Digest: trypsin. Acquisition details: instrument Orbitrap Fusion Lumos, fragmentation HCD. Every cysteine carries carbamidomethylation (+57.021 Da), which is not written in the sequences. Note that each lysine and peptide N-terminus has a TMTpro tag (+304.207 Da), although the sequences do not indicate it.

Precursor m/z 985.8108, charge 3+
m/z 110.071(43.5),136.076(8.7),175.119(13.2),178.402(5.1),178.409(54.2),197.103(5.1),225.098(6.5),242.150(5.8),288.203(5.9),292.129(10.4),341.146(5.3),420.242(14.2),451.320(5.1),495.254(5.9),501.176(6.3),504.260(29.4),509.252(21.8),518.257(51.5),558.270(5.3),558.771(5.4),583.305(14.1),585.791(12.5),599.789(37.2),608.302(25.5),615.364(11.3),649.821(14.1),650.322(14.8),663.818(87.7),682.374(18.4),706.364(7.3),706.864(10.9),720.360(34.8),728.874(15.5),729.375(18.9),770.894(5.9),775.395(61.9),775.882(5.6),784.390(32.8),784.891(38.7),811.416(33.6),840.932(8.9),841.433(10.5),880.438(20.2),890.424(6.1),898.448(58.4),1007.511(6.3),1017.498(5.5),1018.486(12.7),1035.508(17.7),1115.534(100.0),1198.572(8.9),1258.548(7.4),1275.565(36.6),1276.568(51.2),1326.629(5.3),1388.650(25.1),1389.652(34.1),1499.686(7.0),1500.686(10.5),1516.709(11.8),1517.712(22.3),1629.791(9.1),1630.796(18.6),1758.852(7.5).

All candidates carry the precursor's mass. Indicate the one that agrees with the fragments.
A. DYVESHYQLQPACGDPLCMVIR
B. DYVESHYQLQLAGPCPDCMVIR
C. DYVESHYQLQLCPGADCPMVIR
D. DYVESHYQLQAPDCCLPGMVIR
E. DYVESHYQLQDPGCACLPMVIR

Answer: C
Totals of matched b and y ions: 18 for A, 21 for B, 26 for C, 18 for D and 20 for E.

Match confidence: very strong
Ions assigned:
* 110.07 = imm H
* 136.08 = imm Y
* 175.12 = y1
* 197.10 = internal SH-CO
* 225.10 = internal SH
* 242.15 = internal QL
* 288.20 = y2
* 292.13 = internal YQ
* 341.15 = internal PGAD
* 420.24 = b1
* 501.18 = internal PGADC
* 509.25 = b6-H2O++
* 518.26 = b6++
* 558.27 = y10++
* 558.77 = y10++ iso1
* 583.31 = b2
* 599.79 = b7++
* 615.36 = y5
* 663.82 = b8++
* 682.37 = b3
* 720.36 = b9++
* 775.40 = y6
* 775.88 = b10-NH3++
* 784.39 = b10++
* 784.89 = b10++ iso1
* 811.42 = b4
* 840.93 = b11++
* 841.43 = b11++ iso1
* 880.44 = b5-H2O
* 890.42 = y7
* 898.45 = b5
* 1007.51 = a6
* 1017.50 = b6-H2O
* 1018.49 = y9
* 1035.51 = b6
* 1115.53 = y10
* 1198.57 = b7
* 1258.55 = y11-NH3
* 1275.57 = y11
* 1276.57 = b19-NH3++
* 1326.63 = b8
* 1388.65 = y12
* 1389.65 = y12 iso1
* 1499.69 = y13-NH3
* 1500.69 = y13-NH3 iso1
* 1516.71 = y13
* 1629.79 = y14